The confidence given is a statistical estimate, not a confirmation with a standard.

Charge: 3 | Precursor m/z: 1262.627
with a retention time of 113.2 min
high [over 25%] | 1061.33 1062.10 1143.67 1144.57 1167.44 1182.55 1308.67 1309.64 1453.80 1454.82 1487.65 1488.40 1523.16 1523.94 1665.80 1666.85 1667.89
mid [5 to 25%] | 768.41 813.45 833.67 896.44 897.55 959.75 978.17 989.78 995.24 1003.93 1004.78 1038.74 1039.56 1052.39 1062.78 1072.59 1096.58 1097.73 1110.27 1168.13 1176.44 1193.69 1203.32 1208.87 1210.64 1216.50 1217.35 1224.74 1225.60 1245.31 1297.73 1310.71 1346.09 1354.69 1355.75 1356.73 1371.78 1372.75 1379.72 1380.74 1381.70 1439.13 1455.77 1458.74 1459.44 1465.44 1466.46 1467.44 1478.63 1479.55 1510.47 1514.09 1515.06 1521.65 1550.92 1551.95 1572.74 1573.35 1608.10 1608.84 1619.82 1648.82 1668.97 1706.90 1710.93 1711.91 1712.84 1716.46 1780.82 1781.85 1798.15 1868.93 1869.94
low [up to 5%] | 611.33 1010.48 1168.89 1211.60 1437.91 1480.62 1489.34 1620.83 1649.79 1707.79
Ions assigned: y6 = 768.41, b8 = 813.45, y7 = 896.44, y17++ or y26+++ = 959.75, b19++ = 1003.93, y19++ = 1038.74, b20++ = 1061.33, y9 = 1096.58, y9 13C = 1097.73, y32+++ = 1144.57, b22++ = 1167.44, y10-NH3 = 1193.69, y10 = 1210.64, y10 13C = 1211.60, b12 = 1224.74, b24++ = 1245.31, y11 = 1297.73, y12 = 1354.69, y12 13C = 1355.75, b13 = 1371.78, b13 13C = 1372.75, y26++ = 1439.13, y13 = 1453.80, y13 13C = 1454.82, y27++ = 1487.65, y28++ = 1523.16, y29++ = 1572.74, y30++ = 1608.10, y15-NH3 = 1648.82, y15-NH3 13C = 1649.79, y15 = 1665.80, y15 13C = 1666.85, b16 = 1710.93, y16 = 1780.82, b18 = 1868.93, b18 13C = 1869.94
Rank 1: LEISEAVAPGTRFPLESAHDPDVGSNSLQTYELSR (prob. 0.99)
Matched intensity: 50%
Observed mass: 3784.859 Da

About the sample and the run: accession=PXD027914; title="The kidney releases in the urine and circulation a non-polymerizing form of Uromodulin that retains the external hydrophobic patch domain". Sample: Homo sapiens. The peptides come from proteins digested with trypsin. Fragmentation technique: CID. Fragment tolerance: 0.5 m/z.